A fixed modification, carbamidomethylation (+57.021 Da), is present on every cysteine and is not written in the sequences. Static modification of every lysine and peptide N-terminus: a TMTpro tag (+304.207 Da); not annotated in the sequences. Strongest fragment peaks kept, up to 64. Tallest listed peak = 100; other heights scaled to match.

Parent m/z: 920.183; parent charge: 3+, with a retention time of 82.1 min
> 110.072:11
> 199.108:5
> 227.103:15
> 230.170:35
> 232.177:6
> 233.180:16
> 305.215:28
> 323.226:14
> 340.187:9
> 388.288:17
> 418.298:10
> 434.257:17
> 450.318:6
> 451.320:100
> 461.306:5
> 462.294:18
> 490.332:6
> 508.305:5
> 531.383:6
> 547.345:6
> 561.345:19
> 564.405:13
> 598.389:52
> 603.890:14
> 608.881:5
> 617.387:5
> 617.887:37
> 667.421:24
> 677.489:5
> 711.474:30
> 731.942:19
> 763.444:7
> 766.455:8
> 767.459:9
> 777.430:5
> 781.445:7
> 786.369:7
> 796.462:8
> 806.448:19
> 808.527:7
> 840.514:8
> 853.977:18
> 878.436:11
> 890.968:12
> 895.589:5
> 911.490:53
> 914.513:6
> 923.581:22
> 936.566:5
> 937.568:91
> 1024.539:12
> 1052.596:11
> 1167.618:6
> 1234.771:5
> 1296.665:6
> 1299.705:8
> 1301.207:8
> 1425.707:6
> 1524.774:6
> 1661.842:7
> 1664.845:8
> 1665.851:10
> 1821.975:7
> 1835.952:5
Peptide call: EGKPTIVEEDDPELFK (very strong)
Modifications: only the fixed ones; Molecular formula: C106[13C]21H203N21[15N]6O39; Calculated mass: 2757.5258 Da; Matched intensity: 68%; Cleavages seen: 13 of 15; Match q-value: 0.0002; Protein: DnaJ homolog subfamily C member 8 (DNAJC8, O75937); Residues: 144-159; Taxon: Homo sapiens
Fragment ions:
451.320  y1
937.568  y5
911.490  b11++
598.389  y2
617.887  b6++
711.474  y3
305.215  intact tag
667.421  b7++
923.581  b3
561.345  b5++
731.942  b8++
462.294  b3++
853.977  b10++
434.257  b1
227.103  int(PE)
1024.539  b13++
1052.596  y6
340.187  int(PEL)
840.514  y4
796.462  b9++
1821.975  b11
1167.618  y7
1425.707  y9
1296.665  y8
914.513  precursor-NH3+++
1524.774  y10
490.332  int(GK)
1234.771  b6
1835.952  y13
608.881  b6-H2O++
895.589  a3
199.108  int(PT)

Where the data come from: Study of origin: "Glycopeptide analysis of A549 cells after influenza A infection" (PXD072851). Conditions of this sample: organism: Homo sapiens; influenza A virus; strain: A549; material: cells; fraction: F13. Protein digestion was performed with trypsin. Method used for fragmentation: HCD.